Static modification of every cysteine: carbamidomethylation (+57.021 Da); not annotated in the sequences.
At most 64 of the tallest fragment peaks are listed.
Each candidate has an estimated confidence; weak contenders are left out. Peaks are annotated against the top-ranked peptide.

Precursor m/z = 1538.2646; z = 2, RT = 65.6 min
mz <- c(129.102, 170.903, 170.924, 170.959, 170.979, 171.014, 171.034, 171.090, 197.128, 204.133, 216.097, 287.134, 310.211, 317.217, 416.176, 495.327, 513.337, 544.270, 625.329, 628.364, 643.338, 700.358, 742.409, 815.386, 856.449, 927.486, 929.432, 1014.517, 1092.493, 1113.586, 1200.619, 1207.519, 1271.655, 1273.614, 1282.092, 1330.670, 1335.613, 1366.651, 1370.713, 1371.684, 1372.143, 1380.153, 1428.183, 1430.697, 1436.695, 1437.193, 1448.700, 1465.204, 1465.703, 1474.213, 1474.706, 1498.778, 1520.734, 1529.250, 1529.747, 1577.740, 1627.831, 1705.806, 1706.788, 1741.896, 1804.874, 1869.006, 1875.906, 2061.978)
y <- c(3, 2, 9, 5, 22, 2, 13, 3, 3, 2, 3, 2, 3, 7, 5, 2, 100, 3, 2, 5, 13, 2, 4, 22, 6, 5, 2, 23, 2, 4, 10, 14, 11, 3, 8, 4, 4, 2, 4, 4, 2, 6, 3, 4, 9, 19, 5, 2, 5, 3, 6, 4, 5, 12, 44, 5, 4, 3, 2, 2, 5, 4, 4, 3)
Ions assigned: 129.102 (y1-18), 197.128 (int(PV)), 204.133 (y2), 216.097 (b2), 287.134 (b3), 310.211 (int(PVI)), 317.217 (y3), 416.176 (b4), 513.337 (y5), 544.270 (b5), 625.329 (b6-18), 628.364 (y6), 643.338 (b6), 700.358 (b7), 742.409 (y7), 815.386 (b8), 856.449 (y8), 927.486 (y9), 929.432 (b9), 1014.517 (y10), 1092.493 (b10), 1113.586 (y11), 1200.619 (y12), 1207.519 (b11), 1271.655 (y13), 1282.092 (b24^2), 1330.670 (y25^2), 1335.613 (b12), 1370.713 (y14), 1380.153 (b26^2), 1428.183 (b27-17^2), 1436.695 (b27^2), 1437.193 (b27^2 isotope), 1448.700 (b13), 1465.204 (b28^2), 1465.703 (b28^2 isotope), 1498.778 (y15), 1529.250 (p-18^2), 1529.747 (p-17^2), 1577.740 (b14), 1627.831 (y16), 1705.806 (b15), 1804.874 (b16), 1869.006 (y18), 1875.906 (b17)
Candidate: SQAEKVGDNYDKIEQVASVSANNDPVIGK
Certainty: 99%
Modifications: none; Theoretical neutral mass: 3074.5156 Da; Matched intensity: 81%; Cleavages seen: 26 of 28; Neutral mass: 3074.515 Da

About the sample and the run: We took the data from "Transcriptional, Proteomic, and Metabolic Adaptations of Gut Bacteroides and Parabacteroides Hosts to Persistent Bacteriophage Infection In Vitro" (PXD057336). Protein cleavage by trypsin. Data were collected with HCD fragmentation on Orbitrap Exploris 480.